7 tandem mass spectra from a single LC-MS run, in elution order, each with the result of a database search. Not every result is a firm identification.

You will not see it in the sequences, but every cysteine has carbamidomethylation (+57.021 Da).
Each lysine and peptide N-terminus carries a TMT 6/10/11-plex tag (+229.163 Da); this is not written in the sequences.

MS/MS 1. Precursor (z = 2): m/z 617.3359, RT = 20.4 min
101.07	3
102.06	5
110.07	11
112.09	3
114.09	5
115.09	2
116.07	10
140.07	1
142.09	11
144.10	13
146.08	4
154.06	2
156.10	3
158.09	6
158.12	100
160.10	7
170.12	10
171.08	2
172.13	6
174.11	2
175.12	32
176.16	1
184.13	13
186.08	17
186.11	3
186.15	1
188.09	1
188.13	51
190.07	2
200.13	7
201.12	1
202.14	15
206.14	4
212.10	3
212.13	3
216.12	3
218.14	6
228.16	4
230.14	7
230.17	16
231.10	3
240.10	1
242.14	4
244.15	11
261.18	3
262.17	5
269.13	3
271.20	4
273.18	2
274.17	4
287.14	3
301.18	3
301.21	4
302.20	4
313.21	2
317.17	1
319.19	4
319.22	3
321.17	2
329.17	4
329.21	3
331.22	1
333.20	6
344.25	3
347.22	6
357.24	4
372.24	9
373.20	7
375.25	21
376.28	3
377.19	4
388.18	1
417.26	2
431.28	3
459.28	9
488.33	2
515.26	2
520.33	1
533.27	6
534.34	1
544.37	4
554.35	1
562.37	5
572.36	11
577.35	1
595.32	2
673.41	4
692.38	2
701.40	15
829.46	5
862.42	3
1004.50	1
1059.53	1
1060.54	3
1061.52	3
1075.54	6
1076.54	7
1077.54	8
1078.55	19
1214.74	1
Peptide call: TLQEQTER
Posterior probability: 0.65
Ion assignments: imm Q at 101.07, imm E at 102.06, imm R-NH3 at 112.09, y1-NH3 at 158.09, y1 at 175.12, tag ion at 230.17, y2-NH3 at 287.14, b1 at 331.22, y3-NH3 at 388.18, y4-H2O at 515.26, y4 at 533.27, a3 at 544.37, b3-H2O at 554.35, b3 at 572.36, a4 at 673.41, b4 at 701.40, b5 at 829.46

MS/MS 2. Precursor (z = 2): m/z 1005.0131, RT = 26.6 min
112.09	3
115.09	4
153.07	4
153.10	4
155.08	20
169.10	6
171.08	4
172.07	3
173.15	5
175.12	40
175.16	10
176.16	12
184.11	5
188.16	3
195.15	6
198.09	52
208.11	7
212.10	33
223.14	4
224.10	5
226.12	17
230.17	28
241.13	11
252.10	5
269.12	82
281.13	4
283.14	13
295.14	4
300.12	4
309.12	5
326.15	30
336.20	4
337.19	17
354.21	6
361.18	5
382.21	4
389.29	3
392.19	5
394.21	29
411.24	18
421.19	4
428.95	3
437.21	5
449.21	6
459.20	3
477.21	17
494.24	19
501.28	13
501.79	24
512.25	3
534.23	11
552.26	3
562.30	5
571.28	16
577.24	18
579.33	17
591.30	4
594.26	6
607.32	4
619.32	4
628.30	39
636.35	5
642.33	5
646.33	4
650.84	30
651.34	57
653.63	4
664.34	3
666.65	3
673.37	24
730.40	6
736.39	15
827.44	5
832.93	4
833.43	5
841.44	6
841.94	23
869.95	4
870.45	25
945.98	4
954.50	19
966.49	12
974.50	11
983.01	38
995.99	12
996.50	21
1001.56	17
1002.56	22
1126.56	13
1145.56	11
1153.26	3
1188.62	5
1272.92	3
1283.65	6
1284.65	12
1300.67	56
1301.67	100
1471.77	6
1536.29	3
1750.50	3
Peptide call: unassigned

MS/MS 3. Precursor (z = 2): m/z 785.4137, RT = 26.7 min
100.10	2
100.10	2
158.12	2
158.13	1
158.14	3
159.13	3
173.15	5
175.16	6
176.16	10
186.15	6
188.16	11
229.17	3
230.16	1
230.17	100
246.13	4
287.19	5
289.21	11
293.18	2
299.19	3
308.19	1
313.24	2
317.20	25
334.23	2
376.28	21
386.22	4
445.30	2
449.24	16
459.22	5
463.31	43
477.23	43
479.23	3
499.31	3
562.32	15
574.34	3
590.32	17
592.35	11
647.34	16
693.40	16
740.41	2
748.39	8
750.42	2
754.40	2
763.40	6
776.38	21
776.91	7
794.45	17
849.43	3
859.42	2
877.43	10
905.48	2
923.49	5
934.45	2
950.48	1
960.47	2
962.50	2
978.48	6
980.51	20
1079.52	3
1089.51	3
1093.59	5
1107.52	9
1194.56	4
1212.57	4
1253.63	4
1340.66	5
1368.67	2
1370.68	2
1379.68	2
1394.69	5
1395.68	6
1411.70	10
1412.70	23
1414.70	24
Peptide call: SCLGETTESK
Posterior probability: 0.99
Backbone bonds with an ion: 9 of 9
Ion assignments: tag ion at 230.17, a1 at 289.21, b1 at 317.20, y1 at 376.28, y2-H2O at 445.30, a2 at 449.24, b2-H2O at 459.22, y2 at 463.31, b2 at 477.23, a3 at 562.32, y3-H2O at 574.34, b3 at 590.32, y3 at 592.35, b4 at 647.34, y4 at 693.40, a5 at 748.39, b5 at 776.38, precursor-NH3++ at 776.91, y5 at 794.45, a6 at 849.43, b6-H2O at 859.42, b6 at 877.43, y6-H2O at 905.48, y6 at 923.49, a7 at 950.48, b7-H2O at 960.47, y7-H2O at 962.50, b7 at 978.48, y7 at 980.51, a8 at 1079.52, b8-H2O at 1089.51, y8 at 1093.59, b8 at 1107.52, b9 at 1194.56, y9 at 1253.63

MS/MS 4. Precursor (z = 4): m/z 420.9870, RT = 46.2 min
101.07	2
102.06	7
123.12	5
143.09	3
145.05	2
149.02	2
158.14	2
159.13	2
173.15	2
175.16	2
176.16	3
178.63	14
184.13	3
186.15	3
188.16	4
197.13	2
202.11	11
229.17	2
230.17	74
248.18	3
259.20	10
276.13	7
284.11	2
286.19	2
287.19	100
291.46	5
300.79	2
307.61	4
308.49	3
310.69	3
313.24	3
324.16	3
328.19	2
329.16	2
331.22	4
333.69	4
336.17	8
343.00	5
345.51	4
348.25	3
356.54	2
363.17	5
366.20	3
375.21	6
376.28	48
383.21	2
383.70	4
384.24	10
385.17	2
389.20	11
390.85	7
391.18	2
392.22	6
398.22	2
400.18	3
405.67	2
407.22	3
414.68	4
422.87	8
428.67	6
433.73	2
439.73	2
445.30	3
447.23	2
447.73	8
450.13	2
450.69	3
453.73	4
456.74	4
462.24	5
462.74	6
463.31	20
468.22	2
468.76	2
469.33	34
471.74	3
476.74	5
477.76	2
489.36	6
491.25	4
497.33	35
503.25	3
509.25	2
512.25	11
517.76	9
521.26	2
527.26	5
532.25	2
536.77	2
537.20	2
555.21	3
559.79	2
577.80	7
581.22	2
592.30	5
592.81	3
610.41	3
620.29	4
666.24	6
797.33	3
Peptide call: not identified

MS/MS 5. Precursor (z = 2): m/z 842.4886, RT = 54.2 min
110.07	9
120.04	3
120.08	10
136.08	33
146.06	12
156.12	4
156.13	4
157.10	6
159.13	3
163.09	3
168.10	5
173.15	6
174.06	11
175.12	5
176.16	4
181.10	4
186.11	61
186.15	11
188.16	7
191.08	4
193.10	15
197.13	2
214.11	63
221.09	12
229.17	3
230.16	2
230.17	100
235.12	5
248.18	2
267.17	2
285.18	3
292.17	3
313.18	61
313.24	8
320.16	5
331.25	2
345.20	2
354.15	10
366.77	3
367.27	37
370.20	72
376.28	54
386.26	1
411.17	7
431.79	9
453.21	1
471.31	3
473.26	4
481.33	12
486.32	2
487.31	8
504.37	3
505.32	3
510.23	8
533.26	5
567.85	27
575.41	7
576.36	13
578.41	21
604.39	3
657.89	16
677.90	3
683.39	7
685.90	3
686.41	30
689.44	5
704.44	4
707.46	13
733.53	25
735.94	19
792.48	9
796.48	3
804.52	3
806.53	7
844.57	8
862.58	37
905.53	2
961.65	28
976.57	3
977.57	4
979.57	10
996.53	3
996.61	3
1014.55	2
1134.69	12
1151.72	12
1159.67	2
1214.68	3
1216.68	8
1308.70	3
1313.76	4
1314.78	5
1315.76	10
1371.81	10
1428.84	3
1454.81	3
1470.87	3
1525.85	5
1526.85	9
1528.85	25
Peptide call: unidentified

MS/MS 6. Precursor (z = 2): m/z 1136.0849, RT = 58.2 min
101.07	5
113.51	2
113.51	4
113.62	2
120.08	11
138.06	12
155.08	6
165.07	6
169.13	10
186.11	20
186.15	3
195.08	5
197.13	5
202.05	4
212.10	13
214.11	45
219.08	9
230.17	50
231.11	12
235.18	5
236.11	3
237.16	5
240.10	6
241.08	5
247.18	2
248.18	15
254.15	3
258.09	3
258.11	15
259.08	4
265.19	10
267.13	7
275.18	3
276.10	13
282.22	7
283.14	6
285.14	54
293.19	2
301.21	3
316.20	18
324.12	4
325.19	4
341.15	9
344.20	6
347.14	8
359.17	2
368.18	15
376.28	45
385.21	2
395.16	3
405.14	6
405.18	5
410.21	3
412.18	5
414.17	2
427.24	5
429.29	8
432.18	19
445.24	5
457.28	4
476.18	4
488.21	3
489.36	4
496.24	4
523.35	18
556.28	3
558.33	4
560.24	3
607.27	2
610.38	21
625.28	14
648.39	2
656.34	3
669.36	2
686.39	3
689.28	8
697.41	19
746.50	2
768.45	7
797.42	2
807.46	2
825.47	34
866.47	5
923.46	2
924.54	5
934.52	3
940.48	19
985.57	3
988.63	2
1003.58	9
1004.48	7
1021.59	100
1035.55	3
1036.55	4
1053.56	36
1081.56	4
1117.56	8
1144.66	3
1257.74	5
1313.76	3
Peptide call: no peptide assigned

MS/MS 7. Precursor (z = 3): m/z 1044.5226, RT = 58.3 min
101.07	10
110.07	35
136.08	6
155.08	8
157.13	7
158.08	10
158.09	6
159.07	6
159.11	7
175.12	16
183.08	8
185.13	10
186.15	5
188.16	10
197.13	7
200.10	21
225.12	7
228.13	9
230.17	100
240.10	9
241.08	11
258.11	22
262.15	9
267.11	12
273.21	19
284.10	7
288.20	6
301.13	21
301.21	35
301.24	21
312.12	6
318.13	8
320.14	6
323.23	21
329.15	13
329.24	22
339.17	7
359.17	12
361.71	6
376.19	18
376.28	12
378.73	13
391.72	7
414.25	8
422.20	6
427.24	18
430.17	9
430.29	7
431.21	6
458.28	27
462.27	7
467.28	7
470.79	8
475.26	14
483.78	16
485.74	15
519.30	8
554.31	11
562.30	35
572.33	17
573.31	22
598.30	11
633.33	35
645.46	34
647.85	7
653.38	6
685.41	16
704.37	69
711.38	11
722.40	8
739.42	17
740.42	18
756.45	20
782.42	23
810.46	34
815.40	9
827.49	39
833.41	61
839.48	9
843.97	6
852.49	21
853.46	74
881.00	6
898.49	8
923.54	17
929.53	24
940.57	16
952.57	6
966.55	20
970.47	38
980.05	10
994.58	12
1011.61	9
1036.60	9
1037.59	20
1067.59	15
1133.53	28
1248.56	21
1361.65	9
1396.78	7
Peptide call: unknown

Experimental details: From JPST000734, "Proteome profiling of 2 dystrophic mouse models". The material is from Mus musculus. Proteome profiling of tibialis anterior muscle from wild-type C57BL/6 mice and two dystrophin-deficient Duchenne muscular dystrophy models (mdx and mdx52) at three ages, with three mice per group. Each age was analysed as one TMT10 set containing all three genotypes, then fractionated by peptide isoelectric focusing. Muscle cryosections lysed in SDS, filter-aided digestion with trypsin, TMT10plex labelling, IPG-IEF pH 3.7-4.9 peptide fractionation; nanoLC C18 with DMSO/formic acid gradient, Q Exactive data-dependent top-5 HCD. Recorded for this sample: strain: C57BL/6 background; material: tibialis anterior muscle; health: mixed: healthy and Duchenne muscular dystrophy models; time: 16 weeks of age; multiplexed genotypes: wild type, mdx, mdx52 (3 mice each); fraction: IEF fraction 52. enzyme=trypsin. The measurements used Q Exactive as the mass spectrometer and HCD for fragmentation.